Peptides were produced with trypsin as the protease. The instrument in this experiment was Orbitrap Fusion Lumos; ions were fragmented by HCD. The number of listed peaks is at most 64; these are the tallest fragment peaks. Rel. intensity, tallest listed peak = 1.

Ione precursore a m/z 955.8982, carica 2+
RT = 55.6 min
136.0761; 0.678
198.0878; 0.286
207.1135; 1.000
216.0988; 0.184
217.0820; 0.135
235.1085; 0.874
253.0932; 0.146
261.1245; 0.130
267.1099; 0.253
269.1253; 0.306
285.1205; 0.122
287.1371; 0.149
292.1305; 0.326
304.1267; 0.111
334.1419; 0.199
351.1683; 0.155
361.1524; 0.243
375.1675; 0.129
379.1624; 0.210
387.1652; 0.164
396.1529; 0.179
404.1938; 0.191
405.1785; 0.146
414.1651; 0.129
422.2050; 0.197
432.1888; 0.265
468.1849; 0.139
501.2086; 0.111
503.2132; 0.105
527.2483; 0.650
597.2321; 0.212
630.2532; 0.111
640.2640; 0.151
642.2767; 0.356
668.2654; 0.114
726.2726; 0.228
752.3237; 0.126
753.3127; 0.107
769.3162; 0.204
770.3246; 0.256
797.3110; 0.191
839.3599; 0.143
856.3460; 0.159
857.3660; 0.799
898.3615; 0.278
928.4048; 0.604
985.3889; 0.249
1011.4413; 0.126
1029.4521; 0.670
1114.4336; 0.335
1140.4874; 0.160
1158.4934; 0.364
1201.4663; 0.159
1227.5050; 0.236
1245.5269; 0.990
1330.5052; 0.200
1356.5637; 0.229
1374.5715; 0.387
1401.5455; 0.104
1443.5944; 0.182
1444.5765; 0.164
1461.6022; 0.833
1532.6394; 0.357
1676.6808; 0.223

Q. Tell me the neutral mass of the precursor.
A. A neutral mass of 1909.782 Da follows from (m/z − 1.00728) × 2.

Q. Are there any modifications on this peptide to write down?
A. No modification to report.

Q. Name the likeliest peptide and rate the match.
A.
1. YAGSASESETASQDHEEL (almost certain, 99%)

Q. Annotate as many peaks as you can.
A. 527.2483: y4 | 642.2767: y5 | 857.3660: y7 | 928.4048: y8 | 1029.4521: y9 | 1158.4934: y10 | 1245.5269: y11 | 1374.5715: y12 | 1461.6022: y13 | 1532.6394: y14 | 1676.6808: y16 | 235.1085: b2 | 292.1305: b3 | 379.1624: b4 | 753.3127: b8 | 752.3237: y6-H2O | 839.3599: y7-H2O | 1011.4413: y9-H2O | 1140.4874: y10-H2O | 1356.5637: y12-H2O | 1443.5944: y13-H2O | 1444.5765: y13-NH3 | 361.1524: b4-H2O | 432.1888: b5-H2O | 207.1135: a2 | 351.1683: a4 | 198.0878: int SQ-H2O | 216.0988: int SQ | 217.0820: int SE | 253.0932: int DH | 267.1099: int HE | 269.1253: int ASQ-H2O | 287.1371: int ASQ | 396.1529: int HEE | 468.1849: int SQDH | 136.0761: imm Y

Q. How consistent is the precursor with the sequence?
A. Expected m/z 955.8980; deviation +0.3 ppm.

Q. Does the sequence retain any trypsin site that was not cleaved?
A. Zero missed sites.

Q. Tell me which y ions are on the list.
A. y4, y5, y7, y8, y9, y10, y11, y12, y13, y14 and y16.

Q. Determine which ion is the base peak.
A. The ion observed at m/z 207.1135 is a2. It represents the first 2 residues (YA), charge 1+, minus CO.